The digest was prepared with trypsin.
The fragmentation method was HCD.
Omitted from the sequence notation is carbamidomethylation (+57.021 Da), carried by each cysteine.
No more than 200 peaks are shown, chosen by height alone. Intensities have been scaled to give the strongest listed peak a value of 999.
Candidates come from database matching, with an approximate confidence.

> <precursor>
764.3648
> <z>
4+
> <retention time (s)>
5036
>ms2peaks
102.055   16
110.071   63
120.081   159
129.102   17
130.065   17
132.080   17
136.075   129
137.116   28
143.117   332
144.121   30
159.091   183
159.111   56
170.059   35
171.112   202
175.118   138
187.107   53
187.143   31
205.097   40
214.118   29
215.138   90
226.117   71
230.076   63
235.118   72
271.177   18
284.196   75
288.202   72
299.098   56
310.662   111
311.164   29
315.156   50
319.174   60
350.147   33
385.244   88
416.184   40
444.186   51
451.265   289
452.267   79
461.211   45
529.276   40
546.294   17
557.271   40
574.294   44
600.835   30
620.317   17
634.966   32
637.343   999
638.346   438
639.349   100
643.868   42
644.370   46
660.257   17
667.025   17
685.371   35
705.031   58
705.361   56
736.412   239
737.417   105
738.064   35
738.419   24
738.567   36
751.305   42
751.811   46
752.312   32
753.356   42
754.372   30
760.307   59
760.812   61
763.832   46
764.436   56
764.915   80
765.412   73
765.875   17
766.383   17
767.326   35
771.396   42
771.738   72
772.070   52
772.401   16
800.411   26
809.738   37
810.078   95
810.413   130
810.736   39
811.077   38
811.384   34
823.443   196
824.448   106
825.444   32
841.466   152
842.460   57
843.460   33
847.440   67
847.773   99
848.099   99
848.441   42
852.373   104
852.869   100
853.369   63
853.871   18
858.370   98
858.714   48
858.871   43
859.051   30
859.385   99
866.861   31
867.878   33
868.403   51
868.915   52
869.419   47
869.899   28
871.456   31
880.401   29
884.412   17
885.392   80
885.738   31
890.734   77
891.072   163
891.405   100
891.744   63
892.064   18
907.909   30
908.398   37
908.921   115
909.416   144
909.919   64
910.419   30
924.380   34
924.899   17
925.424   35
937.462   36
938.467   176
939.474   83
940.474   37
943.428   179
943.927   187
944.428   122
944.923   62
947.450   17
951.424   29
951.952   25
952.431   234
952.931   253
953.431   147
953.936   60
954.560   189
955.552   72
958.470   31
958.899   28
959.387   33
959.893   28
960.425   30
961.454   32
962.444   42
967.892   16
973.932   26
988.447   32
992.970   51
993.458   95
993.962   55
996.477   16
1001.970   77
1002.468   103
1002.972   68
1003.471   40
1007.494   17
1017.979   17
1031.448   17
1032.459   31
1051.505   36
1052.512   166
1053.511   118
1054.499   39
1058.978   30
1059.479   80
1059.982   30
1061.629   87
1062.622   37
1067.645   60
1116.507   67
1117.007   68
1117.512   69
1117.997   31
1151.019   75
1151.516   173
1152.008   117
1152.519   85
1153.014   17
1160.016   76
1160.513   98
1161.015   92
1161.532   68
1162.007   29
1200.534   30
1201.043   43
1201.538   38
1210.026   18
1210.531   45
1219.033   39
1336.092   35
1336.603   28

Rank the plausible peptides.
1) AVITPHDFDECRFDISVNDSVWYLR | almost certain

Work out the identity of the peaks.
Imm-E = 102.055 | Imm-H = 110.071 | Imm-F = 120.081 | Imm-Y = 136.075 | a2 = 143.117 | a2 M+1 = 144.121 | Imm-W = 159.091 | internal SV-CO = 159.111 | b2 = 171.112 | y1 = 175.118 | internal SV = 187.107 | internal IT-CO = 187.143 | internal VN = 214.118 | internal IT = 215.138 | internal ND = 230.076 | internal PH = 235.118 | y2-NH3 = 271.177 | b3 = 284.196 | y2 = 288.202 | y4-NH3++ = 310.662 | y4-NH3++ M+1 = 311.164 | y4++ = 319.174 | internal WY = 350.147 | b4 = 385.244 | y3 = 451.265 | y3 M+1 = 452.267 | y4-NH3 = 620.317 | y4 = 637.343 | y4 M+1 = 638.346 | y4 M+2 = 639.349 | y5 = 736.412 | y5 M+1 = 737.417 | y5 M+2 = 738.419 | y6 = 823.443 | y6 M+1 = 824.448 | b14++ = 852.373 | b14++ M+1 = 852.869 | b14++ M+2 = 853.369 | b14++ M+3 = 853.871 | y21+++ = 890.734 | y21+++ M+1 = 891.072 | y21+++ M+2 = 891.405 | y21+++ M+3 = 891.744 | b15++ = 908.921 | b15++ M+1 = 909.416 | b15++ M+2 = 909.919 | b15++ M+3 = 910.419 | y7 = 938.467 | y7 M+1 = 939.474 | y7 M+2 = 940.474 | b16-H2O++ = 943.428 | b16-H2O++ M+1 = 943.927 | b16-H2O++ M+2 = 944.428 | b16-H2O++ M+3 = 944.923 | b16++ = 952.431 | b16++ M+1 = 952.931 | b16++ M+2 = 953.431 | b16++ M+3 = 953.936 | b17-H2O++ = 992.970 | b17-NH3++ = 993.458 | b17-NH3++ M+1 = 993.962 | b9 = 996.477 | b17++ = 1001.970 | b17++ M+1 = 1002.468 | b17++ M+2 = 1002.972 | b17++ M+3 = 1003.471 | y8 = 1052.512 | y8 M+1 = 1053.511 | b18++ = 1058.978 | b19++ = 1116.507 | b19++ M+1 = 1117.007 | b19++ M+2 = 1117.512 | b20-H2O++ = 1151.019 | b20-H2O++ M+1 = 1151.516 | b20-H2O++ M+2 = 1152.008 | b20-H2O++ M+3 = 1152.519 | b20++ = 1160.016 | b20++ M+1 = 1160.513 | b20++ M+2 = 1161.015 | b21-H2O++ = 1200.534 | b21-H2O++ M+1 = 1201.043 | b21-H2O++ M+2 = 1201.538 | y19-NH3++ = 1210.026 | y19-NH3++ M+1 = 1210.531